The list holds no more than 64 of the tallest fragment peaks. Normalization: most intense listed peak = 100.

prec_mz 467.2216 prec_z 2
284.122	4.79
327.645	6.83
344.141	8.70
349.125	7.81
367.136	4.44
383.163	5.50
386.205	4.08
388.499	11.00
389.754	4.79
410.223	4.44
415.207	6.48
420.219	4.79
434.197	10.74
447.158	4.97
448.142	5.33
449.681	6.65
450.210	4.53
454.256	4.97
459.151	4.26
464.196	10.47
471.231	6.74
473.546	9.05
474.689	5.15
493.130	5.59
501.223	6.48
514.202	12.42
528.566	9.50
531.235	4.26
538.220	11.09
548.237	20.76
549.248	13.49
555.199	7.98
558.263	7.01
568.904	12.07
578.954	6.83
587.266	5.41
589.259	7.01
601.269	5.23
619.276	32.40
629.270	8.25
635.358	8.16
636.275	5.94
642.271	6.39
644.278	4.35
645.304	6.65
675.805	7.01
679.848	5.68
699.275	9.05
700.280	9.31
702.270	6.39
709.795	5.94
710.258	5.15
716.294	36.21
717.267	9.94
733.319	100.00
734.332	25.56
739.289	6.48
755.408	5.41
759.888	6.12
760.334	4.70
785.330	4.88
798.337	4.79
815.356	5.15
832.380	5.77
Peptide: TVNANSGDR
Probability: 0.99
Modified residues: none | Calculated mass: 932.4312 Da | Precursor error: -2.7 ppm | Cleavages seen: 6 of 8 | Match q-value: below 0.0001 | Measured neutral mass: 932.429 Da | Order not fixed by the main ion series: G7-R9
Fragment annotation:
284.122	4.79 n/a
327.645	6.83 n/a
344.141	8.70 n/a
349.125	7.81 n/a
367.136	4.44 n/a
383.163	5.50 n/a
386.205	4.08 b4
388.499	11.00 n/a
389.754	4.79 n/a
410.223	4.44 n/a
415.207	6.48 n/a
420.219	4.79 n/a
434.197	10.74 y4
447.158	4.97 n/a
448.142	5.33 n/a
449.681	6.65 n/a
450.210	4.53 n/a
454.256	4.97 n/a
459.151	4.26 n/a
464.196	10.47 n/a
471.231	6.74 n/a
473.546	9.05 n/a
474.689	5.15 n/a
493.130	5.59 n/a
501.223	6.48 n/a
514.202	12.42 n/a
528.566	9.50 n/a
531.235	4.26 n/a
538.220	11.09 n/a
548.237	20.76 y5
549.248	13.49 n/a
555.199	7.98 n/a
558.263	7.01 n/a
568.904	12.07 n/a
578.954	6.83 n/a
587.266	5.41 b6
589.259	7.01 n/a
601.269	5.23 y6-H2O
619.276	32.40 y6
629.270	8.25 n/a
635.358	8.16 n/a
636.275	5.94 n/a
642.271	6.39 n/a
644.278	4.35 n/a
645.304	6.65 n/a
675.805	7.01 n/a
679.848	5.68 n/a
699.275	9.05 n/a
700.280	9.31 n/a
702.270	6.39 n/a
709.795	5.94 n/a
710.258	5.15 n/a
716.294	36.21 y7-NH3
717.267	9.94 n/a
733.319	100.00 y7
734.332	25.56 n/a
739.289	6.48 n/a
755.408	5.41 n/a
759.888	6.12 n/a
760.334	4.70 n/a
785.330	4.88 n/a
798.337	4.79 n/a
815.356	5.15 y8-NH3
832.380	5.77 y8

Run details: organism=Chryseobacterium nematophagum. Protease for the digest: trypsin. Instrument = timsTOF HT.